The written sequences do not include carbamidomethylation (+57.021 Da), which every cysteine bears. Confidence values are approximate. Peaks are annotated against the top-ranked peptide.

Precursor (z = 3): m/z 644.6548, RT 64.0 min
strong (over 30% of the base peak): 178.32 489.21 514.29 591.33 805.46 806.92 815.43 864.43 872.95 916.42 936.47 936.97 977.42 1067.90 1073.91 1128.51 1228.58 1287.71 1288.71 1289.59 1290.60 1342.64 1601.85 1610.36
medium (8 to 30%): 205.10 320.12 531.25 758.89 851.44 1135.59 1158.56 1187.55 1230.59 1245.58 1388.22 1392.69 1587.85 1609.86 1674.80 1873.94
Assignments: 205.10 = y1, 320.12 = y2, 1245.58 = y10, 1128.51 = z9, 1342.64 = z11, 806.92 = b14^2, 864.43 = b15^2, 591.33 = c5, 805.46 = c7, 758.89 = c13^2, 815.43 = c14^2, 872.95 = c15^2, 1674.80 = z14+H
Leading candidate: NKYPALTKPENQDIDW (0.90)
Bonds covered: 6 of 15
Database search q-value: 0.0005
Protein: Plastin-3 (PLS3, P13797)
Residues: 375-390

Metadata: Origin (species): Homo sapiens. Experimental condition: method: Orbitrap Fusion Lumos, chymotrypsin digest, EThcD. Enzyme: chymotrypsin. The method of fragmentation was EThcD.